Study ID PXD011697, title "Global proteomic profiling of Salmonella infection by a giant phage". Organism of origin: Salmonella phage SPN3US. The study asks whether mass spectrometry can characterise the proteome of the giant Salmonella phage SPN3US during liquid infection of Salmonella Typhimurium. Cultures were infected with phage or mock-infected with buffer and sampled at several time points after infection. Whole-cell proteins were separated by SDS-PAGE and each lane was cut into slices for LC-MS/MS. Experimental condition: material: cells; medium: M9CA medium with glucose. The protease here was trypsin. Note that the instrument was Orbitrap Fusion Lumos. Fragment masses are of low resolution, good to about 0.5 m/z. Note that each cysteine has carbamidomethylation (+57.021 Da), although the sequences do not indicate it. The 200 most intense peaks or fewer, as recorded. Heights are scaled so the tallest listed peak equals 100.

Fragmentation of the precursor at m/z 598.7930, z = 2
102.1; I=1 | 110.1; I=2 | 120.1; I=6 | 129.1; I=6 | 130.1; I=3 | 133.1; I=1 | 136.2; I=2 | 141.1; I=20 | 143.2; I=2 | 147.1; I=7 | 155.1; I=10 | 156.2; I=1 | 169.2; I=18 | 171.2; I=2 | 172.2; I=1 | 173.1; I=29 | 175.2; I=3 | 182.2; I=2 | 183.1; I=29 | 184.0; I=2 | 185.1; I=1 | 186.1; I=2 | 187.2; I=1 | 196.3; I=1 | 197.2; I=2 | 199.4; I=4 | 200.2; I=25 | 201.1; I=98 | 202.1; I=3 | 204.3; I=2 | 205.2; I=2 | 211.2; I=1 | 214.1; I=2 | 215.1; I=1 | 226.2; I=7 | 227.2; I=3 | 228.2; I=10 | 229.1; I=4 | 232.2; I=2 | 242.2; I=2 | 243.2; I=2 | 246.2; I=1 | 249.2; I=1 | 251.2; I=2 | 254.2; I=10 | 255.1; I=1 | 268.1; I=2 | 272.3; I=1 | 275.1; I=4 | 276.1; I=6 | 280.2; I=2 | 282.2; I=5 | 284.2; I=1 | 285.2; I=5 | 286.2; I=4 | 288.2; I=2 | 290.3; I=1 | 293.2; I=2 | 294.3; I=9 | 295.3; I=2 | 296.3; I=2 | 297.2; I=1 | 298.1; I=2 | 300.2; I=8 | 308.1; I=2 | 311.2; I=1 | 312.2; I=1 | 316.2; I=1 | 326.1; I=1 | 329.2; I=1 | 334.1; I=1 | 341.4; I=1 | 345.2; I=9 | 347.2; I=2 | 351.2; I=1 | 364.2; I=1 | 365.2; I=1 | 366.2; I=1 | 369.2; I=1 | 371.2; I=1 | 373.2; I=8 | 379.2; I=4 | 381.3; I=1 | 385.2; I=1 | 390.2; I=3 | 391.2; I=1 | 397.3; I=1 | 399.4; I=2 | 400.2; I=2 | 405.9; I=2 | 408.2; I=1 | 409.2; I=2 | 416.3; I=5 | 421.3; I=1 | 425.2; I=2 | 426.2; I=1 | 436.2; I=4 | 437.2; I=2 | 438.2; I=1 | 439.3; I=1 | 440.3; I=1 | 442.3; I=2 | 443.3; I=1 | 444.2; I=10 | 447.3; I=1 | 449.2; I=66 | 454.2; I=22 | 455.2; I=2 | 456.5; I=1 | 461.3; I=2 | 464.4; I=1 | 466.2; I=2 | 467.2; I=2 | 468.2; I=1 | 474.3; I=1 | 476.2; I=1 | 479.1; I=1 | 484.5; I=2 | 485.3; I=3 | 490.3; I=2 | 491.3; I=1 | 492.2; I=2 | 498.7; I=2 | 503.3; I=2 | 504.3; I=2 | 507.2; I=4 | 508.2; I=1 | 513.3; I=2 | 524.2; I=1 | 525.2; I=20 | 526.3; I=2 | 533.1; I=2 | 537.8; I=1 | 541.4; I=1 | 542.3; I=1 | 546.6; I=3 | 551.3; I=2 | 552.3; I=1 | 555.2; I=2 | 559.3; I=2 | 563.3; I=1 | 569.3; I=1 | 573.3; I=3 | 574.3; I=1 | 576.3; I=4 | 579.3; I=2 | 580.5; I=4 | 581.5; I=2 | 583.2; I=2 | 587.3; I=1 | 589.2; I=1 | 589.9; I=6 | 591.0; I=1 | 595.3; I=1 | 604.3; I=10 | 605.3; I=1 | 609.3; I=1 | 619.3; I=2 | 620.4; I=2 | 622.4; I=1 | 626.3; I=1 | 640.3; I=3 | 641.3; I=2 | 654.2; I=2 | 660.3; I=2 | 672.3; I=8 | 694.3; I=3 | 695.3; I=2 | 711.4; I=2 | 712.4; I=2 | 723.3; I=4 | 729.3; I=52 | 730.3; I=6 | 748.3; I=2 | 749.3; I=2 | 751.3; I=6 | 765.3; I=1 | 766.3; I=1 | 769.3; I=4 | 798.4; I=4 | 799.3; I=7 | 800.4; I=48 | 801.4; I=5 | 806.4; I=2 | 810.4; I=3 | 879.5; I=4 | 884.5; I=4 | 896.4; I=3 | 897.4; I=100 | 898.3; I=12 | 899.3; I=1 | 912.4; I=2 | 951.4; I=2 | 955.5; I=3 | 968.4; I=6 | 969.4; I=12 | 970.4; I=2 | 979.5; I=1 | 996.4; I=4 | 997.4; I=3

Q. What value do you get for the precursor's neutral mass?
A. 1195.571 Da [(m/z − 1.00728) × 2].

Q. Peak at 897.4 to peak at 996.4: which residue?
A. The spacing of 99.0 matches valine (V), whose residue mass is 99.1.

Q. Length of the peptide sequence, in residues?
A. 11 amino acid residues.

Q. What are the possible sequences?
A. EAVPAGFACFK, 99%

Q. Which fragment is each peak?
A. 120.1 [immonium F], 147.1 [y1], 173.1 [a2], 183.1 [b2-H2O], 201.1 [b2], 276.1 [y2-H2O], 282.2 [b3-H2O], 294.3 [y2], 300.2 [b3], 379.2 [b4-H2O], 436.2 [y3-H2O], 449.2 [y8^2+], 454.2 [y3], 455.2 [y3 13C], 525.2 [y4 or b6], 672.3 [y5 or b7], 729.3 [y6], 730.3 [y6 13C], 800.4 [y7], 801.4 [y7 13C], 897.4 [y8], 898.3 [y8 13C], 996.4 [y9]

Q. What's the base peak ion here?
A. The ion y8 gives the peak at m/z 897.4; it corresponds to the last 8 residues (PAGFACFK), charge 1+.

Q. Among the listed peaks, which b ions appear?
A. b2 and b3.

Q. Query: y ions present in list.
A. y1, y2, y3, y6, y7, y8 and y9.

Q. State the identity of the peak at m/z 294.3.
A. m/z 294.3, ion y2, the last 2 residues (FK), charge 1+.